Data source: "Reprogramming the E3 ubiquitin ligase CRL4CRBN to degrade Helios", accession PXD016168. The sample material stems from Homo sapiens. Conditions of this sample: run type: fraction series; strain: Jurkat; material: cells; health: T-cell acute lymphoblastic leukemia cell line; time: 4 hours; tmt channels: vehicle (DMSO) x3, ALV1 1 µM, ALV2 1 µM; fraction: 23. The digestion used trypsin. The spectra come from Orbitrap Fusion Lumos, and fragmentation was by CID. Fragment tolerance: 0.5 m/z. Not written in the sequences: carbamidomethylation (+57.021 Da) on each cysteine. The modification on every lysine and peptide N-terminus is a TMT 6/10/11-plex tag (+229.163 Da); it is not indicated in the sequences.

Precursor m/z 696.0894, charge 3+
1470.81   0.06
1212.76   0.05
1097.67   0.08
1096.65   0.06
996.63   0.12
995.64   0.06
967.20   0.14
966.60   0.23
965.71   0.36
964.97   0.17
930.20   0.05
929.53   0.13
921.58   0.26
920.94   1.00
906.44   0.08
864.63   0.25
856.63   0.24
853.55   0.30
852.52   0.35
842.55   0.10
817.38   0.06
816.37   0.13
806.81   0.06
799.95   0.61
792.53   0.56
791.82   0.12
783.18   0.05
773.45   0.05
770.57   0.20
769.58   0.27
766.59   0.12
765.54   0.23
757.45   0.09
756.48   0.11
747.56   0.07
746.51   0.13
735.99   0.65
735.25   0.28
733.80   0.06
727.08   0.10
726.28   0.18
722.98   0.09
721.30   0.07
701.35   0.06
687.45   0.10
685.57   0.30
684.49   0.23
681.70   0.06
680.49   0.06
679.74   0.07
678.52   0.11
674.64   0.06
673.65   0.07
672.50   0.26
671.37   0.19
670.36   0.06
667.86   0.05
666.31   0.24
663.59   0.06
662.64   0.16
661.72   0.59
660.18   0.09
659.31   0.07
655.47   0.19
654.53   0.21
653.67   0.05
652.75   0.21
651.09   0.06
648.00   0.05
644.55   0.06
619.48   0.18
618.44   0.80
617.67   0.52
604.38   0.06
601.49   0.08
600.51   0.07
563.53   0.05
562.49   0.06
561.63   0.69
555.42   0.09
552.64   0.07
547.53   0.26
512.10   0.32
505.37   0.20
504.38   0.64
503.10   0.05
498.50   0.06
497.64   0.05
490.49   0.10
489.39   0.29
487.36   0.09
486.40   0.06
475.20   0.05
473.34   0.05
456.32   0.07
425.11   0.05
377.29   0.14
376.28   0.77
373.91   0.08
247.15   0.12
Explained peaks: y1 = 376.28 | y1 13C = 377.29 | y2 = 489.39 | y2 13C = 490.49 | b5^2+ = 512.10 | b6^2+ = 561.63 | y3-H2O = 600.51 | y3-NH3 = 601.49 | b7^2+ = 617.67 | y3 = 618.44 | y3 13C = 619.48 | b8^2+ = 661.72 | b9^2+ = 735.25 | y4 = 765.54 | y4 13C = 766.59 | b10^2+ = 799.95 | y5 = 852.52 | y6 = 965.71 | y6 13C = 966.60
Candidate: KFNSSVLSFEIK (prob. 0.99)
PTMs: only the fixed ones; Calculated mass: 2085.2443 Da; Bonds covered: 7 of 11; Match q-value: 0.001; Protein match: TRAF-interacting protein with FHA domain-containing protein A (TIFA, Q96CG3); Position in protein: 77-88; Taxon: Homo sapiens; Measured neutral mass: 2085.246 Da